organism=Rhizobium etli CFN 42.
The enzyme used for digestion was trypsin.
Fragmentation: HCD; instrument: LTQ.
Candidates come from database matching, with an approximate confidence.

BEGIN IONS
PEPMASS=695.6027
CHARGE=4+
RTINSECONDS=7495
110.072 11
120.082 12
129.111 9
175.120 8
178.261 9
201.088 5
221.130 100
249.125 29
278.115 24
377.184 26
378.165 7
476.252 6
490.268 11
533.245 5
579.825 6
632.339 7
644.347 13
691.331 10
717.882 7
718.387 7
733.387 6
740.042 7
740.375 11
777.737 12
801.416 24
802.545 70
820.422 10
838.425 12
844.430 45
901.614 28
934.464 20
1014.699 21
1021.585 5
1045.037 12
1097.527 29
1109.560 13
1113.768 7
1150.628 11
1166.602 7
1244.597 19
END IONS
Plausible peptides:
1. TFEALEGANRPIVHFYNSTSELQR (0.99)
Molecular formula: C123H187N35O39 | Monoisotopic mass: 2778.3725 Da | Precursor error: +3.3 ppm | Matched intensity: 62% | Backbone bonds with an ion: 12 of 23 | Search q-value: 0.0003 | Source protein: 2-isopropylmalate synthase (leuA2, Q2K5Q2) | Protein's organism: Rhizobium etli | Residues the ladder does not order: T1-F2, G7-H14, S20-Q23
Ions assigned: imm H at 110.07, imm F at 120.08, y1 at 175.12, internal EA at 201.09, a2 at 221.13, b2 at 249.13, internal YN at 278.12, b3 at 378.17, y5 at 632.34, b6 at 691.33, y6 at 733.39, y19(3+) at 740.04, y19(3+) M+1 at 740.38, y20(3+) at 777.74, y21(3+) at 801.42, y7 at 820.42, y22(3+) at 844.43, y8 at 934.46, y18(2+) at 1045.04, y9 at 1097.53, y19(2+) at 1109.56, y10 at 1244.60